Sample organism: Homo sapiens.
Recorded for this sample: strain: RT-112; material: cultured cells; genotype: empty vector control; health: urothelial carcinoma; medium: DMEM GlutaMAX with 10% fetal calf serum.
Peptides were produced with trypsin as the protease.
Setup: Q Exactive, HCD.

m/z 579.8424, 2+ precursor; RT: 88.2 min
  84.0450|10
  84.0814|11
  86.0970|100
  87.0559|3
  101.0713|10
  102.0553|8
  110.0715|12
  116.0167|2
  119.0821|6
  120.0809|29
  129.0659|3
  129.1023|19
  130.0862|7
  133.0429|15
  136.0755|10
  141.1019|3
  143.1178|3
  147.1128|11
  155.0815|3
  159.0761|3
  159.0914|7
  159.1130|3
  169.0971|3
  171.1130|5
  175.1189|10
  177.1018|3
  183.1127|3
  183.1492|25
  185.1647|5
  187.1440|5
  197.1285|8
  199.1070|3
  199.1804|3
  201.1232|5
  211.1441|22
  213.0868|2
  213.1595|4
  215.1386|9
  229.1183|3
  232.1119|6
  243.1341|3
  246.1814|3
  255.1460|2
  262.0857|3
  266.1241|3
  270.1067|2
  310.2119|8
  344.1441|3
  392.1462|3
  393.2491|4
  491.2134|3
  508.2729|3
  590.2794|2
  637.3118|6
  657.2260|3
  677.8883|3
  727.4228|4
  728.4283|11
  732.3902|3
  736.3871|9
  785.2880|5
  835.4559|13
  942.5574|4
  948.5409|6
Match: LPLVVEDFVK - 0.99
Chemical formula: C56H91N11O15; Theoretical neutral mass: 1157.6696 Da; Mass error: +0.5 ppm; Intensity explained: 61%; Bond coverage: 7 of 9; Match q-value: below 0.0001
Explained peaks: 86.0970 imm(L/I) | 120.0809 imm(F) | 183.1492 a2 | 211.1441 b2 | 129.1023 y1-H2O | 835.4559 y7 | 147.1128 y1 | 84.0814 imm(K-NH3) | 84.0450 imm(E-H2O) | 736.3871 y6 | 310.2119 int(PLV) | 102.0553 imm(E) | 130.0862 y1-NH3 | 948.5409 y8 | 185.1647 int(LV-CO) | 201.1232 int(VE-CO) | 213.1595 int(LV) | 393.2491 y3 | 508.2729 y4 | 246.1814 y2 | 229.1183 int(VE) | 491.2134 int(VEDF) | 392.1462 int(EDF) | 344.1441 int(VED)